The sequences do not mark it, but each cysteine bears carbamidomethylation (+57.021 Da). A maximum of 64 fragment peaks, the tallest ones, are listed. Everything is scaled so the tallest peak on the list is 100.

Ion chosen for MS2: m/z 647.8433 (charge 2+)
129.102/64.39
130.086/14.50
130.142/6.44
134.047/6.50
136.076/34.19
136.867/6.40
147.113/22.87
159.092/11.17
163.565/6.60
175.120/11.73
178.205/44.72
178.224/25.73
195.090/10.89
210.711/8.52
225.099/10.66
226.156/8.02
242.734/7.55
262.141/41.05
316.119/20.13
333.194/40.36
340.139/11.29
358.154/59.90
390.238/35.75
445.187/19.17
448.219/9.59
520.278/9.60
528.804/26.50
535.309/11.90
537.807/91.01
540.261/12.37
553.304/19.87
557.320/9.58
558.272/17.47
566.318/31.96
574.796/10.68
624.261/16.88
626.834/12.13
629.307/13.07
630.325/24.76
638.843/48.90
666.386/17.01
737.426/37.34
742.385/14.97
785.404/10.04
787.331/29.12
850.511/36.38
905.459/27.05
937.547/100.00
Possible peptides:
* YGHSLALYKDK (99%)
Modifications: none
Molecular formula: C60H91N15O17
Precursor mass error: +0.2 ppm
Cleavages seen: 10 of 10
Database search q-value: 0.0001
Measured neutral mass: 1293.672 Da
Matched peaks: 147.11 is y1; 262.14 is y2; 390.24 is y3; 553.30 is y4; 666.39 is y5; 737.43 is y6; 850.51 is y7; 937.55 is y8; 537.81 is y9 2+; 566.32 is y10 2+; 358.15 is b3; 445.19 is b4; 558.27 is b5; 629.31 is b6; 742.39 is b7; 905.46 is b8; 574.80 is b10 2+; 129.10 is y1-H2O; 130.09 is y1-NH3; 528.80 is y9-H2O 2+; 340.14 is b3-H2O; 540.26 is b5-H2O; 638.84 is p-H2O 2+; 195.09 is internal-GH; 225.10 is internal-HS; 520.28 is internal-LYKD; 136.08 is immonium Y

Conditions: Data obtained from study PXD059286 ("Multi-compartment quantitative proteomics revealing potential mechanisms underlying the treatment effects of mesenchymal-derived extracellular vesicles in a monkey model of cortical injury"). Biological source: Macaca mulatta. Sample conditions: material: depleted plasma; health: cortical injury of primary motor cortex; time: 14 days after injury (before second infusion). Proteins were cut into peptides with trypsin. Acquired on Orbitrap Fusion Lumos with HCD.